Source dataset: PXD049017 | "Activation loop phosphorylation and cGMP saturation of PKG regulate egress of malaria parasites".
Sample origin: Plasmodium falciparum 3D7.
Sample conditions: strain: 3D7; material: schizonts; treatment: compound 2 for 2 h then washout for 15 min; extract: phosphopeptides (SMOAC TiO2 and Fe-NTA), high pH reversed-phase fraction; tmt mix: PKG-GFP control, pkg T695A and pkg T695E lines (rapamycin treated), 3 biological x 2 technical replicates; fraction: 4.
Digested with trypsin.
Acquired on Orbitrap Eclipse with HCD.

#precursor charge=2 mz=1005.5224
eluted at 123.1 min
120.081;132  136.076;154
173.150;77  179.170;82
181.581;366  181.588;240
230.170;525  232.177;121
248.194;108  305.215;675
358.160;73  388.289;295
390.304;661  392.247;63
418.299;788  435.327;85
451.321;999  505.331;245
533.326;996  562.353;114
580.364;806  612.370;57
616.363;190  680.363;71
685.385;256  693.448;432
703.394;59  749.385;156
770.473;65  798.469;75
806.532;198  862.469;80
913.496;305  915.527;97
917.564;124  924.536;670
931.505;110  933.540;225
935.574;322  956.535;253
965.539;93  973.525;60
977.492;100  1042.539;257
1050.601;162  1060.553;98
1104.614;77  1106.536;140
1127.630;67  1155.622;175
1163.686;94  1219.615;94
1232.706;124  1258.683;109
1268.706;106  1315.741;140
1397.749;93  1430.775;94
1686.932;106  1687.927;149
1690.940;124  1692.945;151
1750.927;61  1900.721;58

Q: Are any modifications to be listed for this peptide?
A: Yes. To be listed: a TMTpro tag on the N-terminus, oxidation on M3, phosphorylation on S4 and a TMTpro tag on K11.

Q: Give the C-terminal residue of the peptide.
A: Lysine, written K.

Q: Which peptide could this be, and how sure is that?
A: (tmtpro)-IDM(ox)S(ph)LDELIEK(tmtpro) (confidence 0.99)

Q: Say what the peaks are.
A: 305.215 tag ion; 358.160 internal LDE; 390.304 a1+; 418.299 b1+; 451.321 y1+; 505.331 a2+; 533.326 b2+; 562.353 y2-H2O+; 580.364 y2+; 616.363 b3-CH4SO+; 680.363 b3+; 693.448 y3+; 749.385 b4-H3PO4+; 806.532 y4+; 862.469 b5-H3PO4+; 917.564 y5-H2O+; 935.574 y5+; 956.535 parent-H3PO4++; 973.525 parent-CH4SO++; 977.492 b6-H3PO4+; 1050.601 y6+; 1106.536 b7-H3PO4+; 1163.686 y7+; 1219.615 b8-H3PO4+; 1232.706 y8-H3PO4+

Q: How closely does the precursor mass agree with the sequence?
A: Calc. m/z 1005.5217, error +0.7 ppm.

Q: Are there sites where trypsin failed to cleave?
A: None were missed.